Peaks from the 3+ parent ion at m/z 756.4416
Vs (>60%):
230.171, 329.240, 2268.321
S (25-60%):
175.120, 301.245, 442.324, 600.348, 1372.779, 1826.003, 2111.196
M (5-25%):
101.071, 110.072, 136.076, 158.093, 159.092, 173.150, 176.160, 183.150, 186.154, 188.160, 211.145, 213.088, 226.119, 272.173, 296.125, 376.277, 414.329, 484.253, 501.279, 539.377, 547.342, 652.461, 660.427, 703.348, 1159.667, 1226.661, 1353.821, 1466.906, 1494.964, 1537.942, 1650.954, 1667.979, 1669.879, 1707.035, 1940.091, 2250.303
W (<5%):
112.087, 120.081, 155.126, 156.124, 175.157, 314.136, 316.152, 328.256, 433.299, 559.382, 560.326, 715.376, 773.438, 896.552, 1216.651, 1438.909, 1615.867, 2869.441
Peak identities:
| m/z | ion |
|---|---|
| 175.120 | y1 +R |
| 501.279 | y4 +PQT |
| 600.348 | y5 +V |
| 715.376 | y6 +D |
| 1159.667 | y8 +SK(tmt) |
| 1372.779 | y10 +NV |
| 1615.867 | y12 +QD |
| 1826.003 | y14 +PI |
| 329.240 | b1 +(tmt)-V |
| 442.324 | b2 +L |
| 539.377 | b3 +P |
| 652.461 | b4 +I |
| 1667.979 | b11 |
| 158.093 | y1-NH3 |
| 484.253 | y4-NH3 |
| 1650.954 | b11-NH3 |
| 301.245 | a1 |
| 414.329 | a2 |
| 183.150 | int(LP-CO) |
| 211.145 | int(LP) |
| 226.119 | int(PQ) |
| 560.326 | int(SK(tmt)D) |
| 101.071 | Q immonium |
| 112.087 | R-NH3 immonium |
| 230.171 | cleaved tag |
Best match: (tmt)-VLPIQDNVSK(tmt)DVPQTR
How sure: confident, 99%
Runners-up: none close
Modified residues: a TMT 6/10/11-plex tag on the N-terminus and a TMT 6/10/11-plex tag on K10 | Theoretical neutral mass: 2266.3051 Da | Precursor mass error: -0.9 ppm | Matched intensity: 62% | Bonds covered: 10 of 15 | Protein: Protein FAM114A2 (FAM114A2, Q9NRY5) | Organism: Homo sapiens | Neutral mass: 2266.303 Da

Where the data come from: Organism: Homo sapiens. The sample: strain: iPSC line with NKX2-1 GFP and SFTPC tdTomato reporters; material: iPSC-derived alveolar epithelial type 2 cells; genotype: doxycycline-inducible KRAS G12D in AAVS1; extract: whole proteome; tmt mix: doxycycline vs vehicle. Digest: trypsin. The peptides were measured on Q Exactive HF-X. The peak lists were processed by MaxQuant, which moves fragments of known charge to their 1+ m/z.